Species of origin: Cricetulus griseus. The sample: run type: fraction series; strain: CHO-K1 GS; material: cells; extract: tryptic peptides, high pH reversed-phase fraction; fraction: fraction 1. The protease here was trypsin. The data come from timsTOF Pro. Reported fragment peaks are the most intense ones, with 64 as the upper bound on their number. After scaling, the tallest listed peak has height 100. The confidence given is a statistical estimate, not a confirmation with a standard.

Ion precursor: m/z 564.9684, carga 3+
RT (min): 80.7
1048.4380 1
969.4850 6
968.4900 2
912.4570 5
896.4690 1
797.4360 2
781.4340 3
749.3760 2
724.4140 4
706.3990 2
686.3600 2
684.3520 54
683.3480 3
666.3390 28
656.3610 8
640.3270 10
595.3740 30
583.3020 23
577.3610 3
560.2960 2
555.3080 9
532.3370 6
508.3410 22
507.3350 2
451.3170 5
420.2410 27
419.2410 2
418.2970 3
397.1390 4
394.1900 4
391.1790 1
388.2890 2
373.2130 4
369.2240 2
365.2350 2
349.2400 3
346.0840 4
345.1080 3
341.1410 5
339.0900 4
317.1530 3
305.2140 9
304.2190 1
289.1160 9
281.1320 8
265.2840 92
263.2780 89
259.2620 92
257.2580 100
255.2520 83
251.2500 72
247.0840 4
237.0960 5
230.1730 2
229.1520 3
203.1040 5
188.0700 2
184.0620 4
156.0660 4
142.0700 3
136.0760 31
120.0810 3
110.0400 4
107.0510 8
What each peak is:
451.3170  y1 +K(tmtpro)
508.3410  y2 +G
595.3740  y3 +S
724.4140  y4 +E
781.4340  y5 +G
896.4690  y6 +D
420.2410  b1 +(tmtpro)-D
583.3020  b2 +Y
684.3520  b3 +T
797.4360  b4 +L
912.4570  b5 +D
969.4850  b6 +G
577.3610  y3-H2O
706.3990  y4-H2O
666.3390  b3-H2O
555.3080  a2
656.3610  a3
136.0760  imm(Y)
305.2140  tag ion
Leading candidate: (tmtpro)-DYTLDGESGK(tmtpro) [confident, 99%]
Modified residues: a TMTpro tag on the N-terminus and a TMTpro tag on K10
Formula: C61[13C]14H119N13[15N]4O26
Precursor error: -1.7 ppm
Explained intensity: 29%
Cleavages seen: 9 of 9
Measured neutral mass: 1691.883 Da